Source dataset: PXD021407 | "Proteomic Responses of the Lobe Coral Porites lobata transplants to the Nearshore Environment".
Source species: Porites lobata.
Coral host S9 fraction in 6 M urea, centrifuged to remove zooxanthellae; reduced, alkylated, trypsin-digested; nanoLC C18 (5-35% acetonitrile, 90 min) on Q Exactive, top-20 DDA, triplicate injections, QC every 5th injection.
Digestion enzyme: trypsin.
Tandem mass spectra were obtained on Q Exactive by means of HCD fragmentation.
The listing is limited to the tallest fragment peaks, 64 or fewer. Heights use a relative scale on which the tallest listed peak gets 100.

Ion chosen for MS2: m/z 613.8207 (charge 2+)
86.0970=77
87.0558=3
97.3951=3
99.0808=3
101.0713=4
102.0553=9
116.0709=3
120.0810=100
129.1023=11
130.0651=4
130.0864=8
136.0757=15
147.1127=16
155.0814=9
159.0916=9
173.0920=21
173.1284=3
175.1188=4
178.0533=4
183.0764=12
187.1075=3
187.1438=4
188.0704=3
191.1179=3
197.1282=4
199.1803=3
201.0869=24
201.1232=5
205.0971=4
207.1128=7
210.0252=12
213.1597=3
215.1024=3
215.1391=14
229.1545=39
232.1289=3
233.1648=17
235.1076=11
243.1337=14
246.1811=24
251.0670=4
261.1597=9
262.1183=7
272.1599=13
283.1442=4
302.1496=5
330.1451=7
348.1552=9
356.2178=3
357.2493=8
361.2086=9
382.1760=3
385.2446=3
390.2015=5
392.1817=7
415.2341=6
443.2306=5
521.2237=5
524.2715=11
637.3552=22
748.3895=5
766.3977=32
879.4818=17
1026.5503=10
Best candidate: EAFLELYDVK
P(correct): 99%
Close rivals: none
Chemical formula: C58H87N11O18; Bond coverage: 8 of 9; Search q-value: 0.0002; From protein: Sulfatase N-terminal domain-containing protein (PLOB_00033185, A0ABN8NZ64); Organism: Porites lobata
What each peak is:
86.0970: imm. L/I
102.0553: a1
120.0810: imm. F
129.1023: y1-H2O
130.0864: y1-NH3
136.0757: imm. Y
147.1127: y1
173.0920: a2
183.0764: b2-H2O
187.1075: int(DV-CO)
201.0869: b2
215.1024: int(DV)
215.1391: int(LE-CO)
229.1545: y2-NH3
233.1648: int(FL-CO)
243.1337: int(LE)
246.1811: y2
261.1597: int(FL)
330.1451: b3-H2O
348.1552: b3
356.2178: int(LEL)
361.2086: y3
390.2015: int(FLE)
392.1817: int(LYD)
443.2306: b4-H2O
521.2237: int(ELYD)
524.2715: y4
637.3552: y5
748.3895: y6-H2O
766.3977: y6
879.4818: y7
1026.5503: y8